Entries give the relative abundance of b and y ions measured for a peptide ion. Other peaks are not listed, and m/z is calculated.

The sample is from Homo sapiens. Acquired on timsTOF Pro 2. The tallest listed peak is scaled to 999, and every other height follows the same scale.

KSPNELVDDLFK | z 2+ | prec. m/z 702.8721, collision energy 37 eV
BEGIN PEAKS
- 294.181 482 (y2)
- 407.265 412 (y3)
- 427.230 285 (b4)
- 522.292 563 (y4)
- 556.273 366 (b5)
- 637.319 627 (y5)
- 669.357 488 (b6)
- 736.388 587 (y6)
- 768.425 424 (b7)
- 849.472 999 (y7)
- 883.452 476 (b8)
- 978.514 279 (y8)
- 998.479 598 (b9)
- 1092.557 621 (y9)
- 1111.563 523 (b10)
- 1189.610 529 (y10)
- 1258.631 436 (b11)
- 1276.642 639 (y11)
END PEAKS

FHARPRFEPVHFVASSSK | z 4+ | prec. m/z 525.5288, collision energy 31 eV
BEGIN PEAKS
- 234.145 305 (y2)
- 321.177 158 (y3)
- 363.195 397 (y7^2)
- 383.217 297 (b6^2)
- 408.209 350 (y4)
- 456.751 289 (b7^2)
- 479.246 588 (y5)
- 481.259 208 (y9^2)
- 512.273 358 (b4)
- 521.273 219 (b8^2)
- 569.799 436 (b9^2)
- 578.314 605 (y6)
- 619.333 999 (b10^2)
- 687.863 380 (b11^2)
- 725.383 594 (y7)
- 761.397 161 (b12^2)
END PEAKS

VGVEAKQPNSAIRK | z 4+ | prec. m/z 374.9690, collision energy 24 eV
BEGIN PEAKS
- 385.208 405 (b4)
- 416.298 719 (y3)
- 457.264 999 (y8^2)
- 487.335 768 (y4)
- 556.830 595 (y10^2)
- 574.367 719 (y5)
- 584.340 405 (b6)
- 621.352 826 (y11^2)
- 688.410 702 (y6)
- 699.397 520 (y13^2)
- 712.399 305 (b7)
- 785.463 982 (y7)
- 913.521 182 (y8)
- 1041.616 669 (y9)
END PEAKS

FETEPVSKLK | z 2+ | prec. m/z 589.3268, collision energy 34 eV
BEGIN PEAKS
- 277.118 271 (b2)
- 378.166 310 (b3)
- 388.292 327 (y3)
- 475.324 269 (y4)
- 507.209 282 (b4)
- 574.392 180 (y5)
- 671.445 999 (y6)
- 703.330 91 (b6)
- 800.488 332 (y7)
- 901.535 769 (y8)
- 1030.578 202 (y9)
- 1031.541 108 (b9)
END PEAKS